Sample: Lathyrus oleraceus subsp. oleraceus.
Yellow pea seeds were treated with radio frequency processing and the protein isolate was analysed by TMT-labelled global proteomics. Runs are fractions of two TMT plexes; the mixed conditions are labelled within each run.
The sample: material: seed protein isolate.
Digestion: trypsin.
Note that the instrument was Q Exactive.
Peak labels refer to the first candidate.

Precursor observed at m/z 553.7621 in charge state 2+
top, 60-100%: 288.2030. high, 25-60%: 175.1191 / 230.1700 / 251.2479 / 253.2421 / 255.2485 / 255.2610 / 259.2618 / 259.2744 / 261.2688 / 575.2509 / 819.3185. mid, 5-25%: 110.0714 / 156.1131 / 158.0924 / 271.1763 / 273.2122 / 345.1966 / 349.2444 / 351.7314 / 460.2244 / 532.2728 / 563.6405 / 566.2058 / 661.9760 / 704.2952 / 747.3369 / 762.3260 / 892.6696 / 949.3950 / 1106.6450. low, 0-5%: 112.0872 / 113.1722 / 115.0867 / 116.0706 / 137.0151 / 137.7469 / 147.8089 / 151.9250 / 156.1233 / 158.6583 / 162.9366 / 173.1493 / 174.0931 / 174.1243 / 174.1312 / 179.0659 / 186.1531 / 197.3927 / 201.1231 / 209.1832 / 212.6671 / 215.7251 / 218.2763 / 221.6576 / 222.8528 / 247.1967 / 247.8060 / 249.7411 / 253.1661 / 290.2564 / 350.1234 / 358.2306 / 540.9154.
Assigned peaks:
175.1191,y1 +R
288.2030,y2 +L
532.2728,y4 +ED
762.3260,y6 +DD
345.1966,b1 +[+229.1629]-D
460.2244,b2 +D
575.2509,b3 +D
704.2952,b4 +E
819.3185,b5 +D
158.0924,y1-NH3
271.1763,y2-NH3
112.0872,immonium R-NH3
230.1700,cleaved tag
Ranking:
- [+229.1629]-DDDEDLR | confident
Modifications: a TMT 6/10/11-plex tag on the N-terminus
Chemical formula: C41[13C]4H72N11[15N]O20
Calculated mass: 1105.5090 Da
Share of listed intensity explained: 41%
Cleavages seen: 6 of 6
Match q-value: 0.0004
Observed mass: 1105.510 Da
Residues the ladder does not order: none